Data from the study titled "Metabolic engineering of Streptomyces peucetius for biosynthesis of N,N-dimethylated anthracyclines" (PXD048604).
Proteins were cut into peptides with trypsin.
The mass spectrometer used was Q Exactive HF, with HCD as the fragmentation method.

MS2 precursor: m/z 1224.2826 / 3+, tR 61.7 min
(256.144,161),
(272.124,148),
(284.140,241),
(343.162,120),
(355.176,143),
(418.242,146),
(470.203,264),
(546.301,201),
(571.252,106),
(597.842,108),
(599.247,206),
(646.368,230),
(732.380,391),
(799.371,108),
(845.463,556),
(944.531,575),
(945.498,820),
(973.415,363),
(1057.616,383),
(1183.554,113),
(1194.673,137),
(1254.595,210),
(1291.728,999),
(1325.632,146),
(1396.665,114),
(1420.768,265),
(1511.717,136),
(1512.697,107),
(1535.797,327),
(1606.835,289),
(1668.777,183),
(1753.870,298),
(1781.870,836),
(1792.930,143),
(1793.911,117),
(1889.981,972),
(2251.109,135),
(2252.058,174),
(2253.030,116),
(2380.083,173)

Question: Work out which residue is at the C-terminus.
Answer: Arginine, symbol R.

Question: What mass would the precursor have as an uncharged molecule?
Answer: By the relation M = (m/z − 1.00728) × 3, M is 3669.826 Da.

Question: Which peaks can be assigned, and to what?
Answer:
y4 418.242
y5 546.301
y6 732.380
y7 845.463
y8 944.531
y9 1057.616
y10 1194.673
y10(2+) 597.842
y11 1291.728
y11(2+) 646.368
y12 1420.768
y13 1535.797
y14 1606.835
y15 1792.930
y16 1889.981
b3 272.124
b4 343.162
b10 973.415
b12 1183.554
b13 1254.595
b14 1325.632
b15 1396.665
b17(2+) 799.371
b18 1668.777
b19 1781.870
b24 2380.083
a19 1753.870
internal-PW-CO 256.144
internal-PW 284.140
internal-PWA 355.176
internal-PWAD 470.203
internal-PWADE 599.247

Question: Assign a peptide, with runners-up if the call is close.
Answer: AAEAADC[+57.0215]AGRPLAAANSALPWADEPHLVLWQAATR (firm, 99%)